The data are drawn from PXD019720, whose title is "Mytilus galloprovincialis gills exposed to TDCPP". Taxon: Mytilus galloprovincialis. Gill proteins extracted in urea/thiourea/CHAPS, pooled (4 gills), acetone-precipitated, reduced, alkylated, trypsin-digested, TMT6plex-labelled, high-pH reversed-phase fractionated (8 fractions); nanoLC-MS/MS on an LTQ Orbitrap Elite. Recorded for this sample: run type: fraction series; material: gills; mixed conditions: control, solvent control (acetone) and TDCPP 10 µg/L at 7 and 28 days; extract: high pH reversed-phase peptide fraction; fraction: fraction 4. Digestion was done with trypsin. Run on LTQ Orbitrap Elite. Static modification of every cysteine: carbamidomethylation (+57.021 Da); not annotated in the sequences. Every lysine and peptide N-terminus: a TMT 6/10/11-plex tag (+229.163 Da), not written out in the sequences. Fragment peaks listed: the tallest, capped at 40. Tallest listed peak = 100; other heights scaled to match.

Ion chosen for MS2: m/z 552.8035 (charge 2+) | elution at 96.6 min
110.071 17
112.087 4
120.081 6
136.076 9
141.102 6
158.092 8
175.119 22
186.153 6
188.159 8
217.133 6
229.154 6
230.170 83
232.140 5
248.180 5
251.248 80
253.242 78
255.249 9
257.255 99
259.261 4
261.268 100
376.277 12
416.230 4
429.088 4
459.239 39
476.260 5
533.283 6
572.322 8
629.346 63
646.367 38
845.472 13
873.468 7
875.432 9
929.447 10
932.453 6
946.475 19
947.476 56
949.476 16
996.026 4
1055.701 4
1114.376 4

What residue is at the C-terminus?
R, arginine.

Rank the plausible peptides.
GGDLGPFGR (99%)

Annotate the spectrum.
175.119 (y1+); 232.140 (y2+); 476.260 (y4+); 533.283 (y5+); 646.367 (y6+); 459.239 (b3+); 572.322 (b4+); 629.346 (b5+); 873.468 (b7+); 158.092 (y1-NH3+); 845.472 (a7+); 112.087 (imm. R-NH3); 120.081 (imm. F); 230.170 (cleaved tag)

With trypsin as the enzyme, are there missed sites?
No site was missed.